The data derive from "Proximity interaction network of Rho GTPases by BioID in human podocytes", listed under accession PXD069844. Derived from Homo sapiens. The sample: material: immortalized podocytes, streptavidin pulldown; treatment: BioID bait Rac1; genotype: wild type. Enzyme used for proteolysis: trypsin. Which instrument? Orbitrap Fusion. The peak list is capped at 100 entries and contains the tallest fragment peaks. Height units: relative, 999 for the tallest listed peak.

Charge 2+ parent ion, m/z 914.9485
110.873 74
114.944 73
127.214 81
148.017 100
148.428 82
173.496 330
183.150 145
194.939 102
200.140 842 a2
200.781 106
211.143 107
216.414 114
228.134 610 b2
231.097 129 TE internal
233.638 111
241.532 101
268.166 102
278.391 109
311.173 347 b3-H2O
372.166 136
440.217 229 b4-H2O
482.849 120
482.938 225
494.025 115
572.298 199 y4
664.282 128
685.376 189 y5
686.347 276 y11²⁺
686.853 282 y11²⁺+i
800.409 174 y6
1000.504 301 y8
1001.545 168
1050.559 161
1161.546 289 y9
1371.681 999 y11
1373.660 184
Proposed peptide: NITEPLC[Carboxymethyl]SLDINWPR
Match confidence: 99%
Modifications: carboxymethylation on C7
Formula: C80H125N21O26S
Bonds covered: 7 of 14
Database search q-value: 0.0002
Taxon: Homo sapiens
Neutral mass: 1827.882 Da